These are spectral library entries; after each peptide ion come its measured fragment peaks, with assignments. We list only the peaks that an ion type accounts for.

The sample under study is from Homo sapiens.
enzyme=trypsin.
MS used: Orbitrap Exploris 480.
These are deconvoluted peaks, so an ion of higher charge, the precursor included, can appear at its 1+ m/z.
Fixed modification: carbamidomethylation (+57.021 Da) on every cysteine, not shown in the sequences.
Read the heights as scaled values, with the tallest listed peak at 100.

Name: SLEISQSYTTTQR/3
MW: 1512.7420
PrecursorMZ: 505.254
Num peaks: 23
173.128 100 a2
175.119 17 y1
198.087 4 SQ-H2O internal
201.123 43 b2
215.139 33 LE-CO internal
216.098 13 SQ internal
225.123 4 LE-H2O internal
243.133 10 LE internal
285.119 6 SQS-H2O internal
286.152 7 y2-NH3
303.130 5 SQS internal
303.178 7 y2
312.155 6 b3-H2O
330.166 25 b3
404.225 17 y3
443.250 5 b4
527.248 6 y9-H2O^2
606.320 66 y5
769.383 17 y6
838.404 9 y7-H2O
856.416 18 y7
1053.495 6 y9-H2O
1071.505 7 y9
Est. probability: 0.99

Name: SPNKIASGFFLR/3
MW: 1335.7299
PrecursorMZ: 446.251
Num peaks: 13
157.097 40 a2
175.119 62 y1
185.092 13 b2
288.203 33 y2
417.239 34 y11^3
435.272 100 y3
540.314 13 b5
576.830 13 y10^2
582.340 34 y4
639.361 54 y5
726.393 58 y6
797.430 50 y7
910.513 27 y8
Est. probability: 0.99

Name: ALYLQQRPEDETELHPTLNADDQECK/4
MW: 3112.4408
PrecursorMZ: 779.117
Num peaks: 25
249.160 60 LY-CO internal
251.150 8 LH internal
277.155 20 LY internal
307.143 47 y2
348.192 51 b3
547.217 8 y4-NH3
564.244 15 y4
645.785 25 y11^2
679.271 19 y5
714.316 9 y12^2
733.087 12 y24^4
733.338 15 y24^4 M+1
794.296 11 y6
799.692 9 y20^3
842.378 27 y21^3
865.333 10 y7
885.065 66 y22^3
922.760 64 y23^3
977.114 100 y24^3
979.375 18 y8
1092.463 12 y9
1120.984 8 y19^2
1193.508 12 y10
1290.563 96 y11
1339.649 16 b23^2
Est. probability: 0.99

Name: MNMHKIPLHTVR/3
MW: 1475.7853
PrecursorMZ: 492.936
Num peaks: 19
173.129 15 TV-CO internal
175.119 62 y1
201.124 14 TV internal
246.091 38 b2
247.646 13 y4-H2O^2
256.651 31 y4^2
266.161 17 HK internal
269.107 14 MH internal
361.719 30 y6^2
375.235 40 y3
449.254 10 y11^3
512.294 58 y4
550.838 18 y9^2
625.380 17 y5
642.286 11 b5
722.431 100 y6
755.370 16 b6
835.515 28 y7
963.610 17 y8
Est. probability: 0.99